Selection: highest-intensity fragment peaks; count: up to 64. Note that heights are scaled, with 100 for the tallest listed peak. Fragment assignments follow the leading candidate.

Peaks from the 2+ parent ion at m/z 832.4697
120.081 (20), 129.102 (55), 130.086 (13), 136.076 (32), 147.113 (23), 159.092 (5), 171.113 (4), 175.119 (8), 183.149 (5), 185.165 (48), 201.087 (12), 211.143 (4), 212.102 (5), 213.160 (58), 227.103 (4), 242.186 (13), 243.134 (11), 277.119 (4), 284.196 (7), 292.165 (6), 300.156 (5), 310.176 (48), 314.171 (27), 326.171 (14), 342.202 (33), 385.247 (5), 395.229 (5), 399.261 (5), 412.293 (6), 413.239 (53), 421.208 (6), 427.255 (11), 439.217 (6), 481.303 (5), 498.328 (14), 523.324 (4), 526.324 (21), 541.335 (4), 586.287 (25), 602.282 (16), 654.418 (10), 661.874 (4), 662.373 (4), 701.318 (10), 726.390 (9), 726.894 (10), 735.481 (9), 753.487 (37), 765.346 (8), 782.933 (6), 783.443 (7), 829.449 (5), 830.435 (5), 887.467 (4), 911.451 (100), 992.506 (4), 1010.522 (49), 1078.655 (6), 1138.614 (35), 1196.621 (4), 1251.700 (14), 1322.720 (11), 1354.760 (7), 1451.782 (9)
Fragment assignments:
147.113 → y1 +K
310.176 → y2 +Y
439.217 → y3 +E
586.287 → y4 +F
701.318 → y5 +D
911.451 → y7 +PL
1010.522 → y8 +V
1138.614 → y9 +K
1251.700 → y10 +L
661.874 → y11^2 +A
1451.782 → y12 +E
726.390 → y12^2
782.933 → y13^2 +L
213.160 → b2 +VL
342.202 → b3 +E
413.239 → b4 +A
526.324 → b5 +L
654.418 → b6 +K
753.487 → b7 +V
1078.655 → b10 +PLD
1354.760 → b12 +FE
129.102 → y1-H2O
130.086 → y1-NH3
292.165 → y2-H2O
421.208 → y3-H2O
992.506 → y8-H2O
395.229 → b4-H2O
735.481 → b7-H2O
185.165 → a2
385.247 → a4
498.328 → a5
183.149 → internal-PL-CO
201.087 → internal-EA
211.143 → internal-PL
242.186 → internal-LK
243.134 → internal-LE
277.119 → internal-FE
314.171 → internal-LEA
326.171 → internal-PLD
412.293 → internal-ALKV
427.255 → internal-LEAL
602.282 → internal-PLDFE
765.346 → internal-PLDFEY
120.081 → F immonium
136.076 → Y immonium
662.373 → y11^2 iso1
726.894 → y12^2 iso1
Putative peptide: VLEALKVPLDFEYK
Chance of being right: 99%
Error: +1.0 ppm; Share of listed intensity explained: 91%; Source protein: Isocitrate dehydrogenase, NAD-dependent (MXAN_6337, Q1CYR1); Protein positions: 26-39

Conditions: The specimen is from Myxococcus xanthus DK 1622. Sample details: strain: DK1622 derivative. Digest: trypsin. Measured on Q Exactive.